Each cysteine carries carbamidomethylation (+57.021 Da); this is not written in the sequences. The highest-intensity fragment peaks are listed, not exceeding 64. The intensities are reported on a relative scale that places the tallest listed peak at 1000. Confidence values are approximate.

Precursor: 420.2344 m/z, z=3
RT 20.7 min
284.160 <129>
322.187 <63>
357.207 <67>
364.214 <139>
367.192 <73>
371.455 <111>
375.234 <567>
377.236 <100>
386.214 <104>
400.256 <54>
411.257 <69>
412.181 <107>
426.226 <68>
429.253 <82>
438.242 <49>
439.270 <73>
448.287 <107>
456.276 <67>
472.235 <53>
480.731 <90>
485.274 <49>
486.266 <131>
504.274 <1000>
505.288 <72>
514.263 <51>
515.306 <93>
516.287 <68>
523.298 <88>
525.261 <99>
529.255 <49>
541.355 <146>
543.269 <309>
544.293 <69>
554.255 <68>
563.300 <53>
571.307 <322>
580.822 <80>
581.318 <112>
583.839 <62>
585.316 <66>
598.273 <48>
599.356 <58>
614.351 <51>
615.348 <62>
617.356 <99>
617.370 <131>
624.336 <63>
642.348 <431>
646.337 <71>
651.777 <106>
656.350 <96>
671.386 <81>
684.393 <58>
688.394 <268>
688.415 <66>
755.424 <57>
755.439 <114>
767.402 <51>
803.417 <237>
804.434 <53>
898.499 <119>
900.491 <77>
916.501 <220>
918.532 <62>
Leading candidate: VDKLDALESLR
ID confidence: 0.99
Could also be: none close
Elemental formula: C54H95N15O19
Theoretical neutral mass: 1257.6929 Da
Mass error: -9.1 ppm
Matched intensity: 48%
Bonds covered: 6 of 10
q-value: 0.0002
Fragment annotation:
375.234 → y3
456.276 → b4
472.235 → int(DKLD)
486.266 → y4-H2O
504.274 → y4
571.307 → b5
599.356 → y5-H2O
614.351 → a6
617.356 → y5
624.336 → b6-H2O
642.348 → b6
688.394 → y6
755.424 → b7
803.417 → y7
898.499 → y8-H2O
916.501 → y8

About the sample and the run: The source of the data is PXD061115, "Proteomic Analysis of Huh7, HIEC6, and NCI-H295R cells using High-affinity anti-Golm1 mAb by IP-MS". Taxonomy: Homo sapiens. The sample: strain: NCI-H295R; treatment: control IgG pull-down; extract: immunoprecipitation. Protease used: trypsin. Which instrument? Bruker Daltonics timsTOF series.